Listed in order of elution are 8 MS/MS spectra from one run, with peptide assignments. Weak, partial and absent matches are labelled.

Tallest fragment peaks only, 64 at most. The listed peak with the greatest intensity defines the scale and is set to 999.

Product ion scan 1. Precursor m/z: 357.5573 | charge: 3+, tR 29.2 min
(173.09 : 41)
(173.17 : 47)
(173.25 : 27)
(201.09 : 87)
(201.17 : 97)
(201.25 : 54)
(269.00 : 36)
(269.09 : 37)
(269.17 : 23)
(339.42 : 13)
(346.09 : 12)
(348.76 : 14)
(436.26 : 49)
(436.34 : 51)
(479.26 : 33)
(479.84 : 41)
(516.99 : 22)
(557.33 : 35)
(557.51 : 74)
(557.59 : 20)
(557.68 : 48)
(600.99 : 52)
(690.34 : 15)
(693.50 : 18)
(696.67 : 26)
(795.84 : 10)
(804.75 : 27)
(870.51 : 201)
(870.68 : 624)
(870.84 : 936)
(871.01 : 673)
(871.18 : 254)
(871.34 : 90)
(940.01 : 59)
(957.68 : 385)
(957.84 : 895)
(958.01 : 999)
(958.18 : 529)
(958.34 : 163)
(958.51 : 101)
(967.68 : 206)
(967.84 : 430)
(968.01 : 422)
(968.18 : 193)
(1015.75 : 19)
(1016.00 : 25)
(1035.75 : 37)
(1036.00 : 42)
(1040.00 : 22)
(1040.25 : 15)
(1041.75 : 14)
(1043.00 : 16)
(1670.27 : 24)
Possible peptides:
* LSGQKPIVTK (likely)
Matched peaks:
958.01	y9
870.84	y8
201.17	b2
557.51	y5
436.26	y8++
173.17	a2
479.26	y9++

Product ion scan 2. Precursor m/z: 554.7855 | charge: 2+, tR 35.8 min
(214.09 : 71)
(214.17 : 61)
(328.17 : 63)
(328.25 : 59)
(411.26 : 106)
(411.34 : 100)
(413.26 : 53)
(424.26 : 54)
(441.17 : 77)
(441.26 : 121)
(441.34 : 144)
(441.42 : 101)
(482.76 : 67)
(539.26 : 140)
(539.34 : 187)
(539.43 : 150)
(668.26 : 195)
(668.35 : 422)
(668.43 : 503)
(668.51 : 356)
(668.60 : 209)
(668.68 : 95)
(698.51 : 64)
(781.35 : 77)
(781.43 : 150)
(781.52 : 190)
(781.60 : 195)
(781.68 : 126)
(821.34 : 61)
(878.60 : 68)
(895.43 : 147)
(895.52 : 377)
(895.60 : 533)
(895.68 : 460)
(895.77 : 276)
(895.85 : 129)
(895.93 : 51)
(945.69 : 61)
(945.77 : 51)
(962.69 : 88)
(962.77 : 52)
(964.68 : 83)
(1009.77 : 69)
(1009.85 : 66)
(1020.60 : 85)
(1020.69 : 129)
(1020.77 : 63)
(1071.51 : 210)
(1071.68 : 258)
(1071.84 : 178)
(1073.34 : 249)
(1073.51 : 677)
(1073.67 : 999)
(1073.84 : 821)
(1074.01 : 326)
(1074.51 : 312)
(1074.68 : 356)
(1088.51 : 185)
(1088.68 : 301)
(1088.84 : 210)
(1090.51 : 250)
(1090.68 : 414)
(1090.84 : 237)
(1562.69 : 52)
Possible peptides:
* VNNLEQTYK (probable)
Source protein: tRNA threonylcarbamoyladenosine biosynthesis protein TsaE (TS59_0344, A0AAE2EJN3)
Matched peaks:
895.60	y7
668.43	y5
781.60	y6
539.34	y4
441.34	b4
411.26	y3
962.69	b8
214.09	b2
1009.77	y8
878.60	y7-NH3
698.51	b6
328.17	b3
945.69	b8-NH3
424.26	b4-NH3
413.26	a4

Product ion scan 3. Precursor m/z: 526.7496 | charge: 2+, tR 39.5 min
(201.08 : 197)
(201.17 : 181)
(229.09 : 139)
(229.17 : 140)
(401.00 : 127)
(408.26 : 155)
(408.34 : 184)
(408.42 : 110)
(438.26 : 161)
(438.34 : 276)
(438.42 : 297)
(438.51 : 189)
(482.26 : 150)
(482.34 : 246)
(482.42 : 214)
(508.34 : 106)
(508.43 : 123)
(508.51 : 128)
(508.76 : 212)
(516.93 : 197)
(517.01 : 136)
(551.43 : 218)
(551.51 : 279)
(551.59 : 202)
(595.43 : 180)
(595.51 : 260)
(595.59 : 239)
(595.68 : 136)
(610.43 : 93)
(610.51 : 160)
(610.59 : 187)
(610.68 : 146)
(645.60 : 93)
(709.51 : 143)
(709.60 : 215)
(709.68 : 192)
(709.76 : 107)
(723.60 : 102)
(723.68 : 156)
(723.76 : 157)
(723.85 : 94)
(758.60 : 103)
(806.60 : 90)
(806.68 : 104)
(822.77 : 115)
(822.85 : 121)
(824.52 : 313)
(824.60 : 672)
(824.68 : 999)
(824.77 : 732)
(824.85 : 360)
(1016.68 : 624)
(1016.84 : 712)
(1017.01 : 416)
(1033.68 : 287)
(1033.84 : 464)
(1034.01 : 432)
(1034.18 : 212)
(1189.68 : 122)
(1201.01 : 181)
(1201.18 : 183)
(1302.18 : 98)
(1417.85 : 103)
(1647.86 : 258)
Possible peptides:
* DIDSTLNM(+15.99)K (probable)
Source protein: ATP-dependent 6-phosphofructokinase (pfkA, A0AAE2JTG6)
Matched peaks:
824.68	y7
709.60	y6
408.34	y3
201.17	a2
229.17	b2
806.68	y7-H2O
645.60	b6

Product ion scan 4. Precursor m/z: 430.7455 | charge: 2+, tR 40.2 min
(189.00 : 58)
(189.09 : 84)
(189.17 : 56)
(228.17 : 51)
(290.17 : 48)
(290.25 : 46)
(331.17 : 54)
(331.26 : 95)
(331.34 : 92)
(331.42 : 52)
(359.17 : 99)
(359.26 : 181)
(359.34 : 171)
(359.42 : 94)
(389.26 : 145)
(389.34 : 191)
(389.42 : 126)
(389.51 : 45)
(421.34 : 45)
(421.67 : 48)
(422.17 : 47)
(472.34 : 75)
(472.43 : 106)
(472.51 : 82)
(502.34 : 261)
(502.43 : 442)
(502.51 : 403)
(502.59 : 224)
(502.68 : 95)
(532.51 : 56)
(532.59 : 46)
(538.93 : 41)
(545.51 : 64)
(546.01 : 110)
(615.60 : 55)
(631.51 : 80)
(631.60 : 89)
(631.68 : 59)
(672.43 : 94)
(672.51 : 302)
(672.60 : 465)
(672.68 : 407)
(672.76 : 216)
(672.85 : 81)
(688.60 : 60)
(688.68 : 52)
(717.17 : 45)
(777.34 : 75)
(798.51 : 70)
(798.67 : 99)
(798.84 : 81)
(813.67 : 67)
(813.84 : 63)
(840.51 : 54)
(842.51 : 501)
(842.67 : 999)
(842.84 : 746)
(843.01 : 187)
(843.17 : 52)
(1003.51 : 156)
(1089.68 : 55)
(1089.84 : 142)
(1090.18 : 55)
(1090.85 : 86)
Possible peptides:
* STGILVDR (probable)
Source protein: IstB-like ATP binding family protein (TS59_0675, A0AAE2JTN0)
Matched peaks:
672.60	y6
502.43	y4
389.34	y3
359.26	b4
472.43	b5
331.34	a4
189.09	b2
615.60	y5
228.17	b3-H2O
290.17	y2

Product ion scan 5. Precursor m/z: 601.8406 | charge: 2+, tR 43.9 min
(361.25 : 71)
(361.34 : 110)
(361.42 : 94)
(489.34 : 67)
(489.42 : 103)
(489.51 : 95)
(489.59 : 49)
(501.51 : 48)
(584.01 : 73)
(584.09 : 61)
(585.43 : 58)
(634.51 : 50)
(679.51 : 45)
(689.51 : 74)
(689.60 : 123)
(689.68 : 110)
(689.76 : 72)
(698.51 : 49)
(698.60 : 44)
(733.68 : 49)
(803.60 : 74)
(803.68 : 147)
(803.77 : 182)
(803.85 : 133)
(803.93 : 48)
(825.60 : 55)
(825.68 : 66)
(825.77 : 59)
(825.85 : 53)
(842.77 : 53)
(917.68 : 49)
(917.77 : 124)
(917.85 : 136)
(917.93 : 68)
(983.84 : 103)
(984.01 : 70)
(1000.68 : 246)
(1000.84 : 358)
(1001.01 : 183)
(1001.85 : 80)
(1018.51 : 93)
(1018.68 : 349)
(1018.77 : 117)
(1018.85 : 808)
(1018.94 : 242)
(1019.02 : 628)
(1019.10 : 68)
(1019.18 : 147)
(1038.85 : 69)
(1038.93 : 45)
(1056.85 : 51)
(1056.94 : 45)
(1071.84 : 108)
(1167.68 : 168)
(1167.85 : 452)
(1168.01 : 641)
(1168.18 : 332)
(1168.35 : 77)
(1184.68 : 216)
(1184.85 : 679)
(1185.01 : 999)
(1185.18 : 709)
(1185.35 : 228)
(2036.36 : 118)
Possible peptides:
* IATNNSIQTLK (probable)
Source protein: Large ribosomal subunit protein bL9 (rplI, Q6MS27)
Matched peaks:
1018.85	y9
1000.68	y9-H2O
803.77	y7
917.85	y8
689.60	y6
361.34	y3
1071.84	y10-H2O
489.42	y4
1038.85	b10-H2O
825.68	b8-NH3
842.77	b8
1056.85	b10

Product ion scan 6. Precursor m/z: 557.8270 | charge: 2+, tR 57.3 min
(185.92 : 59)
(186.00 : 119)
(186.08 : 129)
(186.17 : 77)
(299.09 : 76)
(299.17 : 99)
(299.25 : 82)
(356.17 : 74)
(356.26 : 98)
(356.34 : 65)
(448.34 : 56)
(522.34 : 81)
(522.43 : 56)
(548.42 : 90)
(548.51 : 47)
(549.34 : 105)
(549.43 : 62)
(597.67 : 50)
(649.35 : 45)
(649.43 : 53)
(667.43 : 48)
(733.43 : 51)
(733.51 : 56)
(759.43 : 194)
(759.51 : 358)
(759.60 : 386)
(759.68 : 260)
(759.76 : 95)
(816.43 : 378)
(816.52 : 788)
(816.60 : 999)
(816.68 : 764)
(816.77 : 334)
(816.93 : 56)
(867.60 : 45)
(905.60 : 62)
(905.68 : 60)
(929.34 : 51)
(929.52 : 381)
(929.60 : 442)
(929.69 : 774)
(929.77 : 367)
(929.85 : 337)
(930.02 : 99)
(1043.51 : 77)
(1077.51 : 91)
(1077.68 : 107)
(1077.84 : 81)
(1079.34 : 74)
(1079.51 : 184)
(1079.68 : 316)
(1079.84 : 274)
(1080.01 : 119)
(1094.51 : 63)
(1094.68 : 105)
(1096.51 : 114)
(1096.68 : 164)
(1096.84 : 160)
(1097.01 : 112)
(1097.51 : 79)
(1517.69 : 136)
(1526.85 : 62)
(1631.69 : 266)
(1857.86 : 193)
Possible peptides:
* GQIGPITSITK (probable)
Source protein: Large ribosomal subunit protein uL24 (rplX, Q6MSN6)
Matched peaks:
816.60	y8
929.69	y9
759.60	y7
186.08	b2
299.17	b3
356.26	b4
548.42	b6-H2O
448.34	y4
649.43	b7-H2O
667.43	b7
867.60	b9

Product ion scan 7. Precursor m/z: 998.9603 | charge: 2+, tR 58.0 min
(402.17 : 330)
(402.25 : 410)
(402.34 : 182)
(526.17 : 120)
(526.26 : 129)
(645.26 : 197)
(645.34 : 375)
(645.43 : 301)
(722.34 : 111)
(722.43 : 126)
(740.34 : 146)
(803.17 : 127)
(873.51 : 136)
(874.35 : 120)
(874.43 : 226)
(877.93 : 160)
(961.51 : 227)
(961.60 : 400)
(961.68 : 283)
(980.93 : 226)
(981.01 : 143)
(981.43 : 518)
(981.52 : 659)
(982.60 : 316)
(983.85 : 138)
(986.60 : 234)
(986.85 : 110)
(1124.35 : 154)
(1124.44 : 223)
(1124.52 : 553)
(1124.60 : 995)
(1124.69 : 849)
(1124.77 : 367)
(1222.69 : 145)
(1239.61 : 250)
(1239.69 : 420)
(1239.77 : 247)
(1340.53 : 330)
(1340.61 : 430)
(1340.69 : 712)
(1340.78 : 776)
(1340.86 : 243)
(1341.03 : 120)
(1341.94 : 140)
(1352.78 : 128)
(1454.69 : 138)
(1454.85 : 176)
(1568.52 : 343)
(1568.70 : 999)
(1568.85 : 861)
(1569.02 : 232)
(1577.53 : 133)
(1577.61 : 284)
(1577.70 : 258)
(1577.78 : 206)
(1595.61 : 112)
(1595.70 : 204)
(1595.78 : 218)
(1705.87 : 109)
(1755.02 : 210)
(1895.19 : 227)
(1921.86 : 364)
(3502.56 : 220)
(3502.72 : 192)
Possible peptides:
* EIADDITDYSNDKDGVAR (confident)
Source protein: HAD hydrolase, IIB family protein (TS59_0073, A0AAE2JT41)
Matched peaks:
1568.70	y14
1124.60	y10
1340.78	y12
1239.69	y11
402.25	y4
961.60	y9
645.34	y6
1577.61	b14-H2O
874.43	y8
1595.78	b14
1755.02	y16
877.93	y16++
740.34	b7-H2O
1222.69	y11-NH3
873.51	b8
526.26	b5-H2O
1352.78	b12

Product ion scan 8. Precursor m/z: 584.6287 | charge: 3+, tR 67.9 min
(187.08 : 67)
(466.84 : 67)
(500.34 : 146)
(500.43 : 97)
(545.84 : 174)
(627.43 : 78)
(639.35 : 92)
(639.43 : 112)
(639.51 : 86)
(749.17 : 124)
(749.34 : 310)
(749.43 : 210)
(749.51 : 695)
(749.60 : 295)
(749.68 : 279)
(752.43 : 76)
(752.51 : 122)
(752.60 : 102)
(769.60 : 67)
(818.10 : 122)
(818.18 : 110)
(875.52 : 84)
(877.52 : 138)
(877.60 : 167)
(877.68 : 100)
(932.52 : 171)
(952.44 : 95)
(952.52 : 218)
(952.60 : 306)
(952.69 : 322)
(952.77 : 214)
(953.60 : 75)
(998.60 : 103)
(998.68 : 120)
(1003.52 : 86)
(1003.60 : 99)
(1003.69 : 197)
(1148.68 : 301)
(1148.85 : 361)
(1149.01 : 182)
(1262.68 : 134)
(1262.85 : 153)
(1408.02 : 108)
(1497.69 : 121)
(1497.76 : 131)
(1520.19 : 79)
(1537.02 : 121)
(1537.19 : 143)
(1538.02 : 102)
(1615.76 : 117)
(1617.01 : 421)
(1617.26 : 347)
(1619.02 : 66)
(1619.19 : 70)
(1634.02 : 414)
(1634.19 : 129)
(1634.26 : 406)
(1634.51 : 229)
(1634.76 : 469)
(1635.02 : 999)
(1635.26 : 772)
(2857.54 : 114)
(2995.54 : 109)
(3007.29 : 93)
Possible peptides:
* EFNVATNVGAPQVSYR (probable)
Source protein: Elongation factor G (fusA, Q6MU82)
Matched peaks:
749.51	y6
1003.69	b10
545.84	y10++
932.52	b9
877.60	y8
1262.85	y12
875.52	b8
466.84	b9++

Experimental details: The study covers Mycoplasmoides genitalium G37 and Mycoplasma mycoides subsp. capri str. GM12. Stationary-phase cells grown in SP4 with maltose, PBS-washed, osmotically lysed, membranes pelleted at 36,000 x g; Rapigest, reduction/alkylation, trypsin/Lys-C digest, C18 cleanup; nanoLC C18 on Orbitrap Velos Pro, top-18 CID DDA. Sample details: strain: JCVI-Syn3A; material: membrane-enriched cell fraction; genotype: synthetic minimal genome; medium: SP4 medium with 3 mg/mL maltose; time: stationary phase; extract: trypsin/Lys-C digest, C18 cleanup. Protease for the digest: trypsin. Measurements were performed with LTQ Orbitrap Velos Pro as the instrument. Fragment m/z values are accurate only to about 0.5.